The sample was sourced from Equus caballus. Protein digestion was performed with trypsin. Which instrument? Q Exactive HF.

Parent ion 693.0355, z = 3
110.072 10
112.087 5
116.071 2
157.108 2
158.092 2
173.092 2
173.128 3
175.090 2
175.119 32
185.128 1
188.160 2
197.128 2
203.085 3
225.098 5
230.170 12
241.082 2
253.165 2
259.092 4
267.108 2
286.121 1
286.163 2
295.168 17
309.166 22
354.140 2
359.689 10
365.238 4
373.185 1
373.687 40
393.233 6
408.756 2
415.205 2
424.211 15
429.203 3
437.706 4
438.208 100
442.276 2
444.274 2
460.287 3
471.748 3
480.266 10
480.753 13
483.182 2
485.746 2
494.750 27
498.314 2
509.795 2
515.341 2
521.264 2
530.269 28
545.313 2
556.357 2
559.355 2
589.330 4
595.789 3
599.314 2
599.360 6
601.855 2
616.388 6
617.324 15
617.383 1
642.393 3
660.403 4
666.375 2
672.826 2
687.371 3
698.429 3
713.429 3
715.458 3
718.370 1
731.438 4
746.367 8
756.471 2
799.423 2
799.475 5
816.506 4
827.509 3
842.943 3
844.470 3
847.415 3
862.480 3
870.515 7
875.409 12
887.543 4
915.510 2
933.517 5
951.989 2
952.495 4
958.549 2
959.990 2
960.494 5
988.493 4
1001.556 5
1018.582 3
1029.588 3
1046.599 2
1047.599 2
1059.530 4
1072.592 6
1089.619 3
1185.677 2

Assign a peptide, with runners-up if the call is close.
1. (+229.16)-YSHEEIAMATVTALRR | very high

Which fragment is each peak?
imm H (110.072) | imm R-NH3 (112.087) | y1-H2O (157.108) | y1-NH3 (158.092) | internal AT (173.092) | internal AM-CO (175.090) | y1 (175.119) | internal IA (185.128) | internal AM (203.085) | internal SH (225.098) | tag ion (230.170) | internal EE-H2O (241.082) | internal EE (259.092) | internal HE (267.108) | b3 2+ (309.166) | internal SHE (354.140) | a1 (365.238) | b4 2+ (373.687) | b1 (393.233) | y7 2+ (408.756) | b5-H2O 2+ (429.203) | b5 2+ (438.208) | internal TALR (442.276) | y8 2+ (444.274) | b2 (480.266) | internal SHEE (483.182) | b6-H2O 2+ (485.746) | b6 2+ (494.750) | y4-NH3 (498.314) | y9 2+ (509.795) | y4 (515.341) | b7-H2O 2+ (521.264) | b7 2+ (530.269) | y10 2+ (545.313) | a3 (589.330) | b8 2+ (595.789) | b3-H2O (599.314) | y5-NH3 (599.360) | y11 2+ (601.855) | y5 (616.388) | b3 (617.324) | y12 2+ (666.375) | b10-H2O 2+ (672.826) | y6-NH3 (698.429) | y6 (715.458) | a4 (718.370) | b4 (746.367) | y14 2+ (799.423) | y7-NH3 (799.475) | y7 (816.506) | y15 2+ (842.943) | a5 (847.415) | y8-NH3 (870.515) | b5 (875.409) | y8 (887.543) | a6 (960.494) | b6 (988.493) | y9-NH3 (1001.556) | y9 (1018.582) | b7 (1059.530) | y10-NH3 (1072.592) | y10 (1089.619) | y11-NH3 (1185.677)

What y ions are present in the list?
y1, y4, y5, y6, y7, y8, y9, y10, y11, y12, y14 and y15.

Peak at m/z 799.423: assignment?
m/z 799.423, ion y14 2+, the last 14 residues (HEEIAMATVTALRR), charge 2+.

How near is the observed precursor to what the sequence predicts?
The calculated m/z equals 693.0402; accordingly, the error equals -6.8 ppm.